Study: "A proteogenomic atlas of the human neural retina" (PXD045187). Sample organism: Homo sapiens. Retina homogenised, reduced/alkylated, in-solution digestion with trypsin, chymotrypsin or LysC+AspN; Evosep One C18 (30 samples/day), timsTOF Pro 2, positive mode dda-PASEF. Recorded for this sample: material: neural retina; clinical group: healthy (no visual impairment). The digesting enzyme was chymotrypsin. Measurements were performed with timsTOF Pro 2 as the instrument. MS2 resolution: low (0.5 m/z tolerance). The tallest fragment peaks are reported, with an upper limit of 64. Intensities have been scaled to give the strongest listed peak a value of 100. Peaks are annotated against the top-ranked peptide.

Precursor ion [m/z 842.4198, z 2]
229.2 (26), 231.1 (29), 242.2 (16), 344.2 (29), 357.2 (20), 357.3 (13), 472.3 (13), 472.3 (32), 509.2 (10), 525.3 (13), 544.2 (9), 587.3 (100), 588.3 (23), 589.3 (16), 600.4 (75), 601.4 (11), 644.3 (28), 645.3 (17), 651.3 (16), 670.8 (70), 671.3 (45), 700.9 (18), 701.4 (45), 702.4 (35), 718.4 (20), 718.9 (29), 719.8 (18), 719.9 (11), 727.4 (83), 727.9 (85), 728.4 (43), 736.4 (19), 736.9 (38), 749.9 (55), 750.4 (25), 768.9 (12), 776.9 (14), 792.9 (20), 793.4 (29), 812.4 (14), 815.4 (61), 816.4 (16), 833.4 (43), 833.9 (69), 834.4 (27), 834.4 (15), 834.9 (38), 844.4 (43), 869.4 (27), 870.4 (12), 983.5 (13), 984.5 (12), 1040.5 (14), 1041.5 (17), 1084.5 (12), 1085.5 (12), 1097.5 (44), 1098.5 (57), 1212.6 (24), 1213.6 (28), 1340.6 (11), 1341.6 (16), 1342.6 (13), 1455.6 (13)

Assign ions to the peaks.
229.2 = y2, 357.2 = y3, 600.4 = y6, 701.4 = y7, 815.4 = y8, 1040.5 = y10, 1097.5 = y11, 1340.6 = y13, 670.8 = y13 2+, 727.4 = y14 2+, 792.9 = y15 2+, 231.1 = b2, 344.2 = b3, 587.3 = b5, 644.3 = b6, 869.4 = b8, 983.5 = b9, 1084.5 = b10, 1455.6 = b14, 776.9 = b15 2+, 525.3 = y5-H2O, 472.3 = b4 or y4, 1212.6 = y12 or b12, 833.4 = p-H2O 2+, 588.3 = b5 13C, 601.4 = y6 13C, 816.4 = y8 13C, 870.4 = b8 13C

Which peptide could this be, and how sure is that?
VMIQDGPQNTGADKPL
Certainty: 0.99

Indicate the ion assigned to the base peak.
m/z 587.3 is labelled b5, which refers to the first 5 residues (VMIQD), charge 1+.